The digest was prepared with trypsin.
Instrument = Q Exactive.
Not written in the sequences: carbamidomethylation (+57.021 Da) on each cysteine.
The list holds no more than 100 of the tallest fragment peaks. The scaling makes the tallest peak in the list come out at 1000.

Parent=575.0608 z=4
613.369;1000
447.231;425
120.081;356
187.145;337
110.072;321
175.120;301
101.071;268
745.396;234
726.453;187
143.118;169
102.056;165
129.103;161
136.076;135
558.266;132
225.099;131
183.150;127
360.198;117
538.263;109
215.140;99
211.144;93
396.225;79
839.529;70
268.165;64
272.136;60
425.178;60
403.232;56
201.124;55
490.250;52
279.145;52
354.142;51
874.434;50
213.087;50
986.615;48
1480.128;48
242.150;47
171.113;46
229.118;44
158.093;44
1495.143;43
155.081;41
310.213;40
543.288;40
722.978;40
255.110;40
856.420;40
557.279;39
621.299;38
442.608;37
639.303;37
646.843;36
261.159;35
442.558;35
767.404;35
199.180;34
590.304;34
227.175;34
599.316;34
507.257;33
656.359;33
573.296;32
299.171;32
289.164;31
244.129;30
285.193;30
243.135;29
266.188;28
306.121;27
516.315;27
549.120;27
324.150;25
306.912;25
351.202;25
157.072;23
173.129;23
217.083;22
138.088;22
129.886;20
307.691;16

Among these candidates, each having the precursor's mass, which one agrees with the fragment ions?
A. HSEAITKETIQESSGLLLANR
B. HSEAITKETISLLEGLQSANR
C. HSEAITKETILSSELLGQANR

B
Counting the matched b and y ions gives 10 for A, 13 for B and 9 for C.

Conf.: 99%
Labelled peaks:
mz,ion
447.231,y4
110.072,imm(H)
175.120,y1
101.071,imm(Q)
745.396,y7
102.056,imm(E)
558.266,y5-NH3
225.099,b2
360.198,y3
538.263,b5
272.136,y2-NH3
425.178,b4
490.250,b9-H2O++
279.145,y5-H2O++
354.142,b3
874.434,y8
158.093,y1-NH3
856.420,y8-H2O
557.279,y5-H2O
621.299,b6-H2O
639.303,b6
646.843,b12-H2O++
767.404,b7
590.304,b11-H2O++
599.316,b11++
299.171,GLQ internal
289.164,y2
Likely also present: TLQPGLQFIIPIVER (3+, m/z 575.34): b2 215.140, y3 403.232, y4 516.315, y5 613.369, y6 726.453